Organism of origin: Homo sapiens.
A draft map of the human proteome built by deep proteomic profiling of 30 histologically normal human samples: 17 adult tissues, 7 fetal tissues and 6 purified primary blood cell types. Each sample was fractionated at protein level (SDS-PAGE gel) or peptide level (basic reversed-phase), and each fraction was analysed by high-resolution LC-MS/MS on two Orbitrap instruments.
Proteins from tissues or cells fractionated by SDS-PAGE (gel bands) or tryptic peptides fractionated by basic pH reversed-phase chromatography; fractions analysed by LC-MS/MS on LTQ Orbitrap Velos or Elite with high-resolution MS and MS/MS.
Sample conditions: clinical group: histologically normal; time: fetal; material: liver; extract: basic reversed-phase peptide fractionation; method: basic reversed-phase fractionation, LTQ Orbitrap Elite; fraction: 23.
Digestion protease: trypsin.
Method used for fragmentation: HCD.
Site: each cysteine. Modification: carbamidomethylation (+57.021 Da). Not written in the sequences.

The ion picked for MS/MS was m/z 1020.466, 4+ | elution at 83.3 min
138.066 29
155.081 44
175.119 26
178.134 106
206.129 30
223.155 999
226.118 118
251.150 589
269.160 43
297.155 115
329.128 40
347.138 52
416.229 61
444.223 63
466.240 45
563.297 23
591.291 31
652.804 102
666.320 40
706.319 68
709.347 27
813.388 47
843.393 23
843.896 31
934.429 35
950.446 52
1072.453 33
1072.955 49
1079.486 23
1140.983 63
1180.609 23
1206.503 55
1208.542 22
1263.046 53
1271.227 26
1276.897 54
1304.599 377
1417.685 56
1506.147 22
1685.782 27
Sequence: HIPGAAFFDIDQCSDRTSPYDHMLPGAEHFAEYAGR - 0.90
Mods: only the fixed ones
Calculated monoisotopic mass: 4077.8163 Da
Share of listed intensity explained: 78%
Bond coverage: 10 of 35
Protein: 3-mercaptopyruvate sulfurtransferase (MPST, P25325)
Protein positions: 53-88
Species: Homo sapiens
Precursor neutral mass: 4077.835 Da
Identified fragments: 175.119 y(1), 466.240 y(4), 666.320 y(6), 813.388 y(7), 950.446 y(8), 1079.486 y(9), 1304.599 y(12), 652.804 y(12)++, 1417.685 y(13), 709.347 y(13)++, 1685.782 y(15), 843.393 y(15)++, 1276.897 y(34)+++, 251.150 b(2), 223.155 a(2), 155.081 int PG, 226.118 int PGA, 297.155 int PGAA, 444.223 int PGAAF, 591.291 int PGAAFF, 843.896 y(15)++ M+1